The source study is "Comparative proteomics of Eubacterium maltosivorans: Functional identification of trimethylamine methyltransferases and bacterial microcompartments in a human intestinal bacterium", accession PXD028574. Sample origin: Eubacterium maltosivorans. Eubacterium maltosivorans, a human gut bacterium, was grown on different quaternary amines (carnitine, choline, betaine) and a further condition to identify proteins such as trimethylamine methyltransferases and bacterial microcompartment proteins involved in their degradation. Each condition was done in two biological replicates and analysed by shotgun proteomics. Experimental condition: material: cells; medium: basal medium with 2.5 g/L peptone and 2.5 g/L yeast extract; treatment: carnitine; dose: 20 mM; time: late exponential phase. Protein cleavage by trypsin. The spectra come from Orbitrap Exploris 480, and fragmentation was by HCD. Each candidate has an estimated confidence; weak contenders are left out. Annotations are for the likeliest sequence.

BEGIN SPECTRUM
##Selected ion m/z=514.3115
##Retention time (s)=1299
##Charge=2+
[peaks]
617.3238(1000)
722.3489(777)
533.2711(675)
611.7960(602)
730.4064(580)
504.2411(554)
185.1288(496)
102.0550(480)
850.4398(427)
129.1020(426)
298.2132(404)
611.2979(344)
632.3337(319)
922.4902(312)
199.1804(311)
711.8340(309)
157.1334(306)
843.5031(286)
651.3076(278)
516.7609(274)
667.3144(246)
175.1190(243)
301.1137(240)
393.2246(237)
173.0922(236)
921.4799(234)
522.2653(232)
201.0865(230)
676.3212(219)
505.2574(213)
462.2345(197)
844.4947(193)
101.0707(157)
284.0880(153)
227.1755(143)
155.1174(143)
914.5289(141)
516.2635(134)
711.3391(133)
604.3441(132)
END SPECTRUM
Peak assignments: [(504.2411, "y5"), (617.3238, "y6 +I"), (730.4064, "y7 +I"), (843.5031, "y8 +I"), (914.5289, "y9 +A"), (185.1288, "b2 +LA"), (298.2132, "b3 +I"), (129.1020, "y1-H2O"), (157.1334, "a2"), (301.1137, "internal-GNE"), (102.0550, "immonium E")]
Potential peptides:
- LAIIIGNEGK	firm
PTMs: none; Molecular formula: C46H82N12O14; Theoretical neutral mass: 1026.6073 Da; Mass error: +1.1 ppm; Matched intensity: 38%; Bond coverage: 5 of 9; From protein: 23S rRNA (Guanosine(2251)-2'-O)-methyltransferase RlmB (CPZ25_010555, A0A4P9C8D2); Protein's organism: Eubacterium maltosivorans; Measured neutral mass: 1026.608 Da; Residues the ladder does not order: G6-K10
Likely interfering peptide: KFDAAVAEGDQAKAEEAFR, 4+, precursor 514.00. Ions: y1 175.1190, y3 393.2246, b4 462.2345, y4 522.2653, b5 533.2711, y5 651.3076, y6 722.3489, y7 850.4398, y8 921.4799